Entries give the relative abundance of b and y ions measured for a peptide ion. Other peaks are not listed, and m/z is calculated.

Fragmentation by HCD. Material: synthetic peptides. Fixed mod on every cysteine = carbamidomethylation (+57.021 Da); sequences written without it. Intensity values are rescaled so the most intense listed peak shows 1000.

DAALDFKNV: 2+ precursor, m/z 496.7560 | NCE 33
118.0863   60 (y1)
187.0713   1000 (b2)
232.1292   60 (y2)
258.1085   510 (b3)
360.2242   190 (y3)
368.2054   10 (y6^2+)
371.1925   50 (b4)
486.2195   20 (b5)
507.2926   170 (y4)
622.3195   210 (y5)
633.2878   20 (b6)
735.4036   90 (y6)
806.4407   70 (y7)
875.4258   30 (b8)

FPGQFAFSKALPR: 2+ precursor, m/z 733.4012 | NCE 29
175.1190   31 (y1)
245.1284   94 (b2)
272.1717   188 (y2)
302.1499   62 (b3)
385.2558   62 (y3)
430.2085   219 (b4)
456.2929   94 (y4)
577.2769   62 (b5)
582.8298   62 (y10^2+)
584.3879   62 (y5)
611.3406   219 (y11^2+)
648.3140   62 (b6)
659.8669   1000 (y12^2+)
671.4199   156 (y6)
818.4883   188 (y7)
889.5254   219 (y8)
1036.5939   250 (y9)
1164.6523   31 (y10)
1194.6306   31 (b11)
1221.6738   156 (y11)

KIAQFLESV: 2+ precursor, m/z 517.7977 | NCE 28
118.0863   420 (y1)
205.1183   1000 (y2)
242.1863   30 (b2)
294.6788   20 (b5^2+)
313.2234   50 (b3)
334.1609   90 (y3)
351.2209   40 (b6^2+)
415.7422   30 (b7^2+)
441.2820   130 (b4)
447.2449   20 (y4)
459.2582   30 (b8^2+)
588.3504   370 (b5)
594.3134   40 (y5)
701.4344   380 (b6)
722.3719   10 (y6)
830.4771   740 (b7)
917.5091   300 (b8)

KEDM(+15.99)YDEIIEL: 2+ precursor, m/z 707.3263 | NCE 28
132.1019   125 (y1)
261.1445   250 (y2)
374.2286   97 (y3)
464.1736   111 (b7^2+)
520.2072   28 (b4)
520.7157   97 (b8^2+)
577.2578   56 (b9^2+)
641.7790   28 (b10^2+)
683.2705   42 (b5)
798.2974   69 (b6)
927.3400   431 (b7)
1040.4241   1000 (b8)
1153.5082   472 (b9)
1282.5508   69 (b10)

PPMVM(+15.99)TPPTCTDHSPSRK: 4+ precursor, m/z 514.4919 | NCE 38
147.1128   80 (y1)
195.1128   60 (b2)
244.1530   10 (y4^2+)
326.1533   250 (b3)
356.1985   90 (y6^2+)
390.2459   20 (y3)
413.7119   10 (y7^2+)
425.2217   1000 (b4)
429.2033   20 (y11^3+)
461.5542   20 (y12^3+)
464.2358   50 (y8^2+)
487.2987   480 (y4)
544.2511   160 (y9^2+)
572.2571   310 (b5)
574.3307   360 (y5)
577.2714   20 (y15^3+)
594.7750   240 (y10^2+)
643.3013   570 (y11^2+)
673.3048   250 (b6)
691.8277   280 (y12^2+)
711.3896   440 (y6)
826.4166   90 (y7)
927.4643   130 (y8)
1087.4949   110 (y9)
1188.5426   80 (y10)
1285.5953   50 (y11)

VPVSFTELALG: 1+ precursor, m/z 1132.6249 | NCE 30
197.1284   560 (b2)
296.1969   230 (b3)
383.2289   310 (b4)
530.2973   260 (b5)
760.3876   1000 (b7)
873.4716   630 (b8)
944.5088   570 (b9)

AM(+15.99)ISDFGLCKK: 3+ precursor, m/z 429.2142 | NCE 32
147.1128   160 (y1)
218.1228   40 (y3^2+)
219.0798   490 (b2)
274.6649   130 (y4^2+)
275.2078   220 (y2)
303.1756   170 (y5^2+)
332.1638   70 (b3)
376.7098   730 (y6^2+)
419.1959   10 (b4)
434.2233   150 (y7^2+)
435.2384   780 (y3)
477.7393   560 (y8^2+)
534.2813   200 (y9^2+)
548.3225   330 (y4)
605.3439   1000 (y5)
607.7990   10 (y10^2+)
752.4124   550 (y6)
867.4393   330 (y7)
954.4713   790 (y8)
1067.5554   20 (y9)

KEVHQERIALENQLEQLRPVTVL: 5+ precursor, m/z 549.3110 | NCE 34
132.1019   1000 (y1)
231.1703   120 (y2)
258.1448   30 (b2)
357.2133   60 (b3)
402.2314   20 (b10^3+)
445.2456   60 (b11^3+)
483.2599   290 (b12^3+)
494.2722   60 (b4)
510.7829   20 (b8^2+)
525.9461   110 (b13^3+)
546.3015   120 (b9^2+)
602.8435   150 (b10^2+)
622.3307   10 (b5)
667.3647   270 (b11^2+)
724.3862   270 (b12^2+)
739.0696   120 (b18^3+)
771.4205   40 (b19^3+)
788.4155   350 (b13^2+)
796.1116   20 (y20^3+)
804.4433   130 (b20^3+)
829.1343   40 (y21^3+)
838.1259   120 (b21^3+)
844.9576   60 (b14^2+)
909.4789   40 (b15^2+)
925.5829   10 (y8)
973.5081   10 (b16^2+)

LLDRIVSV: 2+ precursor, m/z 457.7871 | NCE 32
118.0863   240 (y1)
205.1183   530 (y2)
227.1754   80 (b2)
249.6554   30 (b4^2+)
304.1867   10 (y3)
306.1974   10 (b5^2+)
498.3035   330 (b4)
573.3719   130 (y5)
611.3875   330 (b5)
688.3988   1000 (y6)
710.4559   420 (b6)
797.4880   200 (b7)
801.4828   550 (y7)

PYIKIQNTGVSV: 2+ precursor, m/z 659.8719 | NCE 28
118.0863   90 (y1)
205.1183   1000 (y2)
261.1234   480 (b2)
304.1867   50 (y3)
361.2082   30 (y4)
374.2074   230 (b3)
429.2476   10 (b7^2+)
462.2558   60 (y5)
479.7715   60 (b8^2+)
502.3024   140 (b4)
508.2822   360 (b9^2+)
557.8164   210 (b10^2+)
576.2988   40 (y6)
601.3324   200 (b11^2+)
615.3865   150 (b5)
704.3574   30 (y7)
743.4450   140 (b6)
817.4414   10 (y8)
857.4880   80 (b7)
945.5364   100 (y9)
958.5356   80 (b8)
1015.5571   250 (b9)
1058.6205   140 (y10)
1114.6255   270 (b10)
1201.6576   20 (b11)
1221.6837   60 (y11)

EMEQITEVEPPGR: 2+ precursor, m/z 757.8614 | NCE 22
261.0904   50 (b2)
329.1932   50 (y3)
390.1329   40 (b3)
426.2459   1000 (y4)
518.1915   120 (b4)
555.2885   350 (y5)
563.2986   30 (y10^2+)
627.8199   50 (y11^2+)
631.2756   210 (b5)
654.3569   200 (y6)
732.3232   70 (b6)
783.3995   180 (y7)
861.3658   70 (b7)
884.4472   710 (y8)
960.4343   120 (b8)
997.5313   180 (y9)
1089.4768   220 (b9)
1125.5898   70 (y10)
1254.6324   40 (y11)

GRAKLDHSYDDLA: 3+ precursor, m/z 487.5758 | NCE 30
203.1390   20 (y2)
389.7196   60 (b7^2+)
433.2356   70 (b8^2+)
514.7672   50 (b9^2+)
572.2807   120 (b10^2+)
629.7942   1000 (b11^2+)
641.3729   40 (b6)
686.3362   130 (b12^2+)
778.4318   20 (b7)